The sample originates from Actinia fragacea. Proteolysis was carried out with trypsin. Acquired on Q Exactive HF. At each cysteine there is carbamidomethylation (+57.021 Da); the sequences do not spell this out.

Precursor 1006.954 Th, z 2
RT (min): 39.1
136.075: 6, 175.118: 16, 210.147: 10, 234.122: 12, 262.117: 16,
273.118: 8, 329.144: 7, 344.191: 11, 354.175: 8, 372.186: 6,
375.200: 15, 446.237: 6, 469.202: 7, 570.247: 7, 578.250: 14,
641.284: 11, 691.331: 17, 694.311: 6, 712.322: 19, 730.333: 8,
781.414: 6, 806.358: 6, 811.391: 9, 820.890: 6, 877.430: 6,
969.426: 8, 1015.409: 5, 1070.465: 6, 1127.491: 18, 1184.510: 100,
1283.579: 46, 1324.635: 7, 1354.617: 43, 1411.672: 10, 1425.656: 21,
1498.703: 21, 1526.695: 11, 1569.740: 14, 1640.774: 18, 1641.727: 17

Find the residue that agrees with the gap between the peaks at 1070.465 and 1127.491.
Gap of 57.026 observed, consistent with residue mass 57.021 for glycine (G).

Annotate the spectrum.
  175.118 y1 +R
  578.250 y5
  691.331 y6 +I
  806.358 y7 +D
  969.426 y8 +Y
  1070.465 y9 +T
  1127.491 y10 +G
  1184.510 y11 +G
  1283.579 y12 +V
  1354.617 y13 +A
  1425.656 y14 +A
  1526.695 y15 +T
  1641.727 y16 +D
  273.118 b4
  372.186 b5 +V
  730.333 b9
  354.175 b5-H2O
  469.202 b6-H2O
  570.247 b7-H2O
  641.284 b8-H2O
  712.322 b9-H2O
  811.391 b10-H2O
  344.191 a5
  329.144 int. GGVD
  136.075 imm. Y

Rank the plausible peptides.
GTGGVDTAAVGGTYDISNSDR
How sure: 90%
Competing matches: none close

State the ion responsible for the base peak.
The ion at m/z 1184.510 is y11, corresponding to the last 11 residues (GGTYDISNSDR), charge 1+.